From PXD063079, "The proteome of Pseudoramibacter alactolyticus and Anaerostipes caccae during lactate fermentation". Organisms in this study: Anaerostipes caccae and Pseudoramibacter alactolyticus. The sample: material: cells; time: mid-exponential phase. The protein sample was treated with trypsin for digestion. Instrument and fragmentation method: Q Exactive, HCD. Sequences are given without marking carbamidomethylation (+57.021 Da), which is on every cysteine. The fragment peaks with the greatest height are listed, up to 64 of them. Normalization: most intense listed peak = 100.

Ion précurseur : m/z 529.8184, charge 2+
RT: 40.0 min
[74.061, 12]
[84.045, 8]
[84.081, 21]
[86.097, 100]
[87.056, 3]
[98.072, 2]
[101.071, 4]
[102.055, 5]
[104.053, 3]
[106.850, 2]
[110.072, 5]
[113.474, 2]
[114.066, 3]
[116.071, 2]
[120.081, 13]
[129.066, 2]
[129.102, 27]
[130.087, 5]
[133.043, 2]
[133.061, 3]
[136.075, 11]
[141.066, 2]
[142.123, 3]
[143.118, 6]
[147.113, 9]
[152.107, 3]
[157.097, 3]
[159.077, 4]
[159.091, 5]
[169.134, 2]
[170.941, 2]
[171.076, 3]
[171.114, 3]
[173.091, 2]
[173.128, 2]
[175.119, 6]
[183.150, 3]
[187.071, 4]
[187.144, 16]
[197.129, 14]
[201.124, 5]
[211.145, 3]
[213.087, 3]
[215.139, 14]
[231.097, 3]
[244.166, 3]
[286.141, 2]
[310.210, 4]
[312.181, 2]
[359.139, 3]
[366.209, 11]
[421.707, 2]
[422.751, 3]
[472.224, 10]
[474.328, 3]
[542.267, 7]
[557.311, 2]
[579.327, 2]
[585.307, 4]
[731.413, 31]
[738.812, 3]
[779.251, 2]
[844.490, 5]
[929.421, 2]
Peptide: LTLPCTLIK (0.90)
PTMs: only the fixed ones; Chemical formula: C48H87N11O13S; Calculated mass: 1057.6206 Da; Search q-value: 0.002; Neutral mass: 1057.622 Da; Order not shown by the fragments: L1-T2, P4-C5, T6-I8
Assignments: [(147.113, "y(1)"), (474.328, "y(4)"), (731.413, "y(6)"), (366.209, "y(6)++"), (844.490, "y(7)"), (422.751, "y(7)++"), (215.139, "b(2)"), (585.307, "b(5)"), (129.102, "y(1)-H2O"), (130.087, "y(1)-NH3"), (197.129, "b(2)-H2O"), (310.210, "b(3)-H2O"), (187.144, "a(2)"), (557.311, "a(5)"), (183.150, "int. LP-CO"), (211.145, "int. LP"), (359.139, "int. PCT"), (472.224, "int. TLPC"), (74.061, "imm T"), (84.081, "imm K-NH3"), (86.097, "imm L/I"), (133.043, "imm C(cam)")]